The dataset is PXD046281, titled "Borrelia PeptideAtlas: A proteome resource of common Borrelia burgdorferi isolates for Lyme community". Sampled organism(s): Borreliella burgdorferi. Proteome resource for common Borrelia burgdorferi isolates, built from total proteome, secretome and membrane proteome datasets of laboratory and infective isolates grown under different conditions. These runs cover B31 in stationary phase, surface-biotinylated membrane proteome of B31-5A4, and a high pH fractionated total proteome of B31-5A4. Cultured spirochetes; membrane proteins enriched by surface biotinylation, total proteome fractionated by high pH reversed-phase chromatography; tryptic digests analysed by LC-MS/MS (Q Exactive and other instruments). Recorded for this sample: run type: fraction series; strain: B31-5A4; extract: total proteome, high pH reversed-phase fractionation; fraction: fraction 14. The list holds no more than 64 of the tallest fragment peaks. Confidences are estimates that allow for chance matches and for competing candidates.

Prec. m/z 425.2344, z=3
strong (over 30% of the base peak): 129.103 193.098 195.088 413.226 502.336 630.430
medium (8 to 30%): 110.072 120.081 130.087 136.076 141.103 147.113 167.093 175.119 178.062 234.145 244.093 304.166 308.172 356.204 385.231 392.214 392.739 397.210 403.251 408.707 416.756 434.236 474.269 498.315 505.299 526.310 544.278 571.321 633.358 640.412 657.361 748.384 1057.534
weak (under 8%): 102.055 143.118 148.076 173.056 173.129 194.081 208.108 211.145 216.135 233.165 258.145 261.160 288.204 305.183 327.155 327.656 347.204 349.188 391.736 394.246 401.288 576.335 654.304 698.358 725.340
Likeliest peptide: RAQGIN(deam)GALSASK (near certain)
Mods: deamidation on N6
Calculated mass: 1272.6786 Da
Observed mass: 1272.681 Da
Fragment annotation: y1-H2O = 129.103 | y1-NH3 = 130.087 | y1 = 147.113 | y2-H2O = 216.135 | y2 = 234.145 | int(N(deam)GA) = 244.093 | y3 = 305.183 | b3 = 356.204 | a4 = 385.231 | y4 = 392.214 | b4 = 413.226 | a5 = 498.315 | y5 = 505.299 | b5 = 526.310 | y6 = 576.335 | y7 = 633.358 | b7 = 698.358 | y8 = 748.384